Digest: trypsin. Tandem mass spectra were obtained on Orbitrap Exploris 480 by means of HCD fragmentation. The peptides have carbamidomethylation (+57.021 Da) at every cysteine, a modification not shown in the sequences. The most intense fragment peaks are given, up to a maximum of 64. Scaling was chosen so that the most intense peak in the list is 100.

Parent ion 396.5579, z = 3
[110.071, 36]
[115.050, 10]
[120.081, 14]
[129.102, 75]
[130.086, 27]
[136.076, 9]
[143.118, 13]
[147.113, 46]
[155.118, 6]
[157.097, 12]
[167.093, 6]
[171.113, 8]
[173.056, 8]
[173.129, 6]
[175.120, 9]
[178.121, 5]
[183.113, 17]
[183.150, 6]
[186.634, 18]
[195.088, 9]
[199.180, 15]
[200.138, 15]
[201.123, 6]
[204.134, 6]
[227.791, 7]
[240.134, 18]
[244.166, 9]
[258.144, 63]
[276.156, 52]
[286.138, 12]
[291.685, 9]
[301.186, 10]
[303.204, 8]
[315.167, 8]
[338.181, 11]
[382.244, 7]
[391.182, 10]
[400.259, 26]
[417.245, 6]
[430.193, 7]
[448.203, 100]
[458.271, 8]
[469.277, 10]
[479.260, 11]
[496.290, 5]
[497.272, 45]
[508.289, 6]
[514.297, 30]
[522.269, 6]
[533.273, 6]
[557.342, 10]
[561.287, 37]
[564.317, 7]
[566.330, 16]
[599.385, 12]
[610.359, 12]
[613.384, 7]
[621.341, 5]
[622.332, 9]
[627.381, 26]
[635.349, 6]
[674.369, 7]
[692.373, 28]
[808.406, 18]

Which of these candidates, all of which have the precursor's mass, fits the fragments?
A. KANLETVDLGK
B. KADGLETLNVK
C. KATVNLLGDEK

C, KATVNLLGDEK. Matched b and y ions stand at 3 for A, 3 for B and 11 for C.

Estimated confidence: 0.99
Fragment ions: 129.102 [y1-H2O]; 130.086 [y1-NH3]; 143.118 [internal-LG-CO]; 147.113 [y1]; 171.113 [internal-LG]; 173.056 [internal-GD]; 173.129 [internal-TV-CO]; 183.113 [b2-NH3]; 200.138 [b2]; 201.123 [internal-TV]; 258.144 [y2-H2O]; 276.156 [y2]; 286.138 [internal-LGD]; 301.186 [b3]; 315.167 [internal-TVN]; 382.244 [b4-H2O]; 391.182 [y3]; 400.259 [b4]; 430.193 [y4-H2O]; 448.203 [y4]; 496.290 [b5-H2O]; 497.272 [b5-NH3]; 514.297 [b5]; 561.287 [y5]; 599.385 [a6]; 610.359 [b6-NH3]; 627.381 [b6]; 674.369 [y6]
Likely interfering peptide: VGAFNVGK (2+, m/z 396.22): 157.097 [b2]; 204.134 [y2]; 303.204 [y3]; 417.245 [y4]; 635.349 [y6]; 692.373 [y7]